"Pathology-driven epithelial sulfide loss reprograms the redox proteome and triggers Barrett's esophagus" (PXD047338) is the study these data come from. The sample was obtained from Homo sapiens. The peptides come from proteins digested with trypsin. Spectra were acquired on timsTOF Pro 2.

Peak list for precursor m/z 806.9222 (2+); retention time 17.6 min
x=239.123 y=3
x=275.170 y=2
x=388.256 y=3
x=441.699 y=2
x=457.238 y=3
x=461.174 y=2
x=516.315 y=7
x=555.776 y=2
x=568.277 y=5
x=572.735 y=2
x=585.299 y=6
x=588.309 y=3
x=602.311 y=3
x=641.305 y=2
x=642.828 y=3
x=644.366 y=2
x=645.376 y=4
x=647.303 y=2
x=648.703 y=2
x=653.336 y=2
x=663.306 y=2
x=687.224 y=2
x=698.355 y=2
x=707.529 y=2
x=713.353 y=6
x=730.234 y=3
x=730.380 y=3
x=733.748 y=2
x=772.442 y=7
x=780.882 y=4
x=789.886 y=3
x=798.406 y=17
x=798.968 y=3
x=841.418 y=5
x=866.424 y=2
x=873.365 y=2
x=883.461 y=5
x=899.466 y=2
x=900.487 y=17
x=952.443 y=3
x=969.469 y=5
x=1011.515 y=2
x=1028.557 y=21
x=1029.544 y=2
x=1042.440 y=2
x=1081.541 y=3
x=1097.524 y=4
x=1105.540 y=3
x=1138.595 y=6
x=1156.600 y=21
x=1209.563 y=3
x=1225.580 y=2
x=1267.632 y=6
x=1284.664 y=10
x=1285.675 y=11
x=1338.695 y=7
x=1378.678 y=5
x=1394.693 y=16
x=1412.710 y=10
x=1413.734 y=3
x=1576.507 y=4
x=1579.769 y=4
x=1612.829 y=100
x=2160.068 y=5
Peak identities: 275.170 (y2); 388.256 (y3); 516.315 (y4); 644.366 (y5); 772.442 (y6); 900.487 (y7); 1028.557 (y8); 1156.600 (y9); 1284.664 (y10); 642.828 (y10^2+); 1412.710 (y11); 457.238 (b4); 585.299 (b5); 713.353 (b6); 841.418 (b7); 969.469 (b8); 1097.524 (b9); 1225.580 (b10); 1338.695 (b11); 883.461 (y7-17); 1011.515 (y8-17); 1267.632 (y10-17); 698.355 (y11-17^2+); 568.277 (b5-17); 952.443 (b8-17); 798.406 (precursor-17^2+); 1612.829 (precursor); 1285.675 (y10 M+1)
Top candidate: SLQQQQQQQQLQK
Probability correct: 99%
Modified residues: none
Molecular formula: C66H113N23O24
Calculated mass: 1611.8329 Da
Error: -1.9 ppm
Share of listed intensity explained: 71%
Source protein: Misshapen-like kinase 1 (MINK1, Q8N4C8)
Position in protein: 478-490
Observed mass: 1611.830 Da
Order not shown by the fragments: S1-L2, Q12-K13